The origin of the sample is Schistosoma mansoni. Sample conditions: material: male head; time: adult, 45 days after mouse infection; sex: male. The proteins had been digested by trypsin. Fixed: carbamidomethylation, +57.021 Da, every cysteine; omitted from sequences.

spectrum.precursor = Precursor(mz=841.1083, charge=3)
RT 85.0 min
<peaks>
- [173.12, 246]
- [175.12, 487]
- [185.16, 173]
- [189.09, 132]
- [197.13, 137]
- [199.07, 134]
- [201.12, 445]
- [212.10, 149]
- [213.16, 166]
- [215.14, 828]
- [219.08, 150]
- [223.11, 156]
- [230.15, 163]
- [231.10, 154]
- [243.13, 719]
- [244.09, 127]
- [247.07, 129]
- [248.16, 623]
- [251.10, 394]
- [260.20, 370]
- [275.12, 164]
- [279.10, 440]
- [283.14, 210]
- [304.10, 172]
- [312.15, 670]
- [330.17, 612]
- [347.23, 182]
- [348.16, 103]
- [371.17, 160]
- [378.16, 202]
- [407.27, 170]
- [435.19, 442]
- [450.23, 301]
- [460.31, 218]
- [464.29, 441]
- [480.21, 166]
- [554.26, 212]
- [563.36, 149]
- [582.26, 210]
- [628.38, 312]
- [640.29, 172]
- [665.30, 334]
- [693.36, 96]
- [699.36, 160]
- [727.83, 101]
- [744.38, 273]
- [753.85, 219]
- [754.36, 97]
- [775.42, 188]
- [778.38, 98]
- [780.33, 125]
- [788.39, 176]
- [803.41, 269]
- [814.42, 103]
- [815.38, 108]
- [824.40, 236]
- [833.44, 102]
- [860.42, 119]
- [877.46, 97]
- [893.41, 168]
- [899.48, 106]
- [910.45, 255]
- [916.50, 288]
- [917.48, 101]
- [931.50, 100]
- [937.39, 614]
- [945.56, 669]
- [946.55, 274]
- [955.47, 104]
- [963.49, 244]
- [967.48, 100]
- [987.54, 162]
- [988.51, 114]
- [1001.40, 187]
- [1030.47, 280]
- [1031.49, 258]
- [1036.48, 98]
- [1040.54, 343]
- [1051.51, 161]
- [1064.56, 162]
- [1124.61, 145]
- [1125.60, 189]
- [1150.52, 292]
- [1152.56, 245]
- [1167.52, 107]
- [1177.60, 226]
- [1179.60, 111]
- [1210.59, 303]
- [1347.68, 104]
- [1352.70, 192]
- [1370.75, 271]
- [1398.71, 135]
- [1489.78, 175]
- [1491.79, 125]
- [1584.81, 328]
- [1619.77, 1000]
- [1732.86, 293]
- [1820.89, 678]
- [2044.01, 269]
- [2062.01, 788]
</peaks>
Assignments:
a2	215.14
b19	2062.01
b2	243.13
b3-H2O	312.15
y2	248.16
b3	330.17
y9	916.50
b19-H2O	2044.01
b14^2+	803.41
b19^2+	1031.49
y4	460.31
y13	1352.70
y3	347.23
y14	1489.78
y2-H2O	230.15
y10	987.54
b12^2+	699.36
y11	1124.61
b16^2+	860.42
b22-NH3^2+	1179.60
y9-NH3	899.48
Peptide candidates: {"LESILTTHHHLDHAGGNLDLVTK": "99%"}
Modified residues: none | Calculated monoisotopic mass: 2520.3085 Da | Intensity explained: 28% | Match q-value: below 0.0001 | Measured neutral mass: 2520.303 Da